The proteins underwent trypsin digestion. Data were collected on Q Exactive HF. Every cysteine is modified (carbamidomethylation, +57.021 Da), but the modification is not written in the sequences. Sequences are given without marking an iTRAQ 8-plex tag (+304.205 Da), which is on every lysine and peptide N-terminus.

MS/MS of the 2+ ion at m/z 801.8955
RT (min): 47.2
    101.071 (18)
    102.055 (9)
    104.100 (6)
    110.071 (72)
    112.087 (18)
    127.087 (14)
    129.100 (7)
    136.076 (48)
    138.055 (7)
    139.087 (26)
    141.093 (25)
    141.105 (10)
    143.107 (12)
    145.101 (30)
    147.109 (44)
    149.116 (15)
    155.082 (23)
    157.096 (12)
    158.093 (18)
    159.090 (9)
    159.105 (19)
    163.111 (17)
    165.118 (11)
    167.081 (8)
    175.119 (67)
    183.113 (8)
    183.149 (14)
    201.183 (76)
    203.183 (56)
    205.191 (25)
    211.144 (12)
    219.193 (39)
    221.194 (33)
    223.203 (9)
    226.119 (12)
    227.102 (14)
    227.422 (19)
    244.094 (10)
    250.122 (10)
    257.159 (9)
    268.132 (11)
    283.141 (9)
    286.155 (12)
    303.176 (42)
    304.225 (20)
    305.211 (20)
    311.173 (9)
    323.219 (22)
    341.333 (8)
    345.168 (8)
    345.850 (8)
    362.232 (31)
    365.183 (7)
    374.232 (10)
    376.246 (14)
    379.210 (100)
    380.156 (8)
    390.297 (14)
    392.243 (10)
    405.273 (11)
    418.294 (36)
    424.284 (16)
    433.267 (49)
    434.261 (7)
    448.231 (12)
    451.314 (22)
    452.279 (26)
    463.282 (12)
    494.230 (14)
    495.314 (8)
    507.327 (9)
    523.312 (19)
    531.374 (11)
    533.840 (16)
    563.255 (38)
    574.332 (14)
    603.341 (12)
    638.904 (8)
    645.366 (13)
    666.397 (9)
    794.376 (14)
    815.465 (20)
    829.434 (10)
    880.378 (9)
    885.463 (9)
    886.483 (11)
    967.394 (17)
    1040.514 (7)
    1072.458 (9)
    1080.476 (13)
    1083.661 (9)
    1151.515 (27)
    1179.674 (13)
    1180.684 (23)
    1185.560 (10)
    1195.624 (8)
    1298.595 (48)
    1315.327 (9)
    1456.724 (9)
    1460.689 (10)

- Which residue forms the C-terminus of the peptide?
  R, arginine.

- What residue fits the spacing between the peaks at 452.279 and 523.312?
  The gap is 71.033, which matches alanine (A), residue mass 71.037.

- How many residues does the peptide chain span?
  11 residues.

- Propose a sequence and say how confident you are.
  1. FALSAMDMEQR	0.99

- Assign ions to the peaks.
  101.071 Q immonium, 102.055 E immonium, 112.087 R-NH3 immonium, 158.093 y1-NH3+, 175.119 y1+, 303.176 y2+, 305.211 intact tag, 424.284 a1+, 452.279 b1+, 523.312 b2+, 563.255 y4+, 967.394 y8+, 1080.476 y9+, 1151.515 y10+

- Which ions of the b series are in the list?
  b1 and b2.